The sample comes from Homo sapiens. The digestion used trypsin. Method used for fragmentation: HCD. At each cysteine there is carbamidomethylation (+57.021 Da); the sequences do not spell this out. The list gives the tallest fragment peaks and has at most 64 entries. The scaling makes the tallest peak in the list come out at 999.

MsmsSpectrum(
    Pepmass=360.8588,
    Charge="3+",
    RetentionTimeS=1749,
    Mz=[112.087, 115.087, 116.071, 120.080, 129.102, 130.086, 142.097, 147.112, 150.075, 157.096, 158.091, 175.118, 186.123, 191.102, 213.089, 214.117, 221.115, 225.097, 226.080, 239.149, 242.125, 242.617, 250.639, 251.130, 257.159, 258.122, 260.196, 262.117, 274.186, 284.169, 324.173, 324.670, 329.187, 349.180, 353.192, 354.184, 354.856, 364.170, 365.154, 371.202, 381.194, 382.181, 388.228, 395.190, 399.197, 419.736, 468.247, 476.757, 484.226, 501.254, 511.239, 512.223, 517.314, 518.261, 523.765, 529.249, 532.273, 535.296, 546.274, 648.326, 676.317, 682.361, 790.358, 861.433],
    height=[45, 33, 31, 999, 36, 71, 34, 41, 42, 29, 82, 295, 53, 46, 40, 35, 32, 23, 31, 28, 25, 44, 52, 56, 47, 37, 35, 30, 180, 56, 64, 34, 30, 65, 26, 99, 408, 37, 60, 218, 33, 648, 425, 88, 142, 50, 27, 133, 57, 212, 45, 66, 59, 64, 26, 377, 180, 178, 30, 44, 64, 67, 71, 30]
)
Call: QNRFFNVR
Confidence: 0.99
Modified residues: none
Elemental formula: C48H73N17O12
Error: -7.3 ppm
Protein: RIB43A-like with coiled-coils protein 1 (RIBC1, Q8N443)
Position in protein: 27-34
Measured neutral mass: 1079.555 Da
Residues whose order the peaks leave open: none
Fragment annotation: 112.087 is imm. R-NH3, 120.080 is imm. F, 158.091 is y1-NH3, 175.118 is y1, 186.123 is int NV-CO, 191.102 is b3-H2O^2, 214.117 is int NV, 225.097 is b2-H2O, 226.080 is b2-NH3, 257.159 is y2-NH3, 262.117 is int FN, 274.186 is y2, 354.856 is precursor-H2O^3, 371.202 is y3-NH3, 381.194 is b3-H2O, 382.181 is b3-NH3, 388.228 is y3, 395.190 is b6-H2O^2, 419.736 is y6^2, 468.247 is y7-NH3^2, 476.757 is y7^2, 529.249 is b4-NH3, 535.296 is y4, 546.274 is b4, 676.317 is b5-NH3, 682.361 is y5, 790.358 is b6-NH3